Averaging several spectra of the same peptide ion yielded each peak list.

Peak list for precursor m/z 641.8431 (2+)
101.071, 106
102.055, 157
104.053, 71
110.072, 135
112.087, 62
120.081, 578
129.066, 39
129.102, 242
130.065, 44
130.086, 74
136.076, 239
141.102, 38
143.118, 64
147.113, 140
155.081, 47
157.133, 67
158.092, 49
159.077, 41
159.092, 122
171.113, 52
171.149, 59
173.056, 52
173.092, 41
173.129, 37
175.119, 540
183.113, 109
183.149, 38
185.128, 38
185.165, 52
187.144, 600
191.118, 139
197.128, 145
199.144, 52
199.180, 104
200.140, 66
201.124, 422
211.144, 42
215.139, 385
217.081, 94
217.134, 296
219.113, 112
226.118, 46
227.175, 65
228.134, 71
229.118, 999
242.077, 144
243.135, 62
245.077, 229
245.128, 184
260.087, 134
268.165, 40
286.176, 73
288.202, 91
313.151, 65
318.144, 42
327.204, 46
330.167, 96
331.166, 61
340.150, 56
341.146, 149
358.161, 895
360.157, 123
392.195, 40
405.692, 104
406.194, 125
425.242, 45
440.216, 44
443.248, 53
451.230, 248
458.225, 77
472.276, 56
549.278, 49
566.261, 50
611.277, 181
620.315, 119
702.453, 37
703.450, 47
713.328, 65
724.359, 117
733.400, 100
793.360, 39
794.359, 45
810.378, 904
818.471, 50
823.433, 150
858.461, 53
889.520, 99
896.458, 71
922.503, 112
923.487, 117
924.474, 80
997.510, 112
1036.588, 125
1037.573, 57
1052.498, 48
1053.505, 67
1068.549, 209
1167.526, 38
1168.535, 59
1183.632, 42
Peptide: TLATYLASWTR (0.99)
Calculated mass: 1281.6717 Da
Source protein: Diguanylate cyclase DgcZ (dgcZ, P31129)
Residues: 187-197
Species: Escherichia coli
Interpreted peaks: imm R-17 at 112.087, imm Y at 136.076, y1-17 at 158.092, imm W at 159.092, y1 at 175.119, a2 at 187.144, b2-18 at 197.128, b2 at 215.139, b3-18 at 268.165, b3 at 286.176, y4 at 549.278, y5 at 620.315, y6 at 733.400, y7 at 896.458, y8 at 997.510, y9 at 1068.549

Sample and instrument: Organism(s): Escherichia coli. Method used for fragmentation: HCD.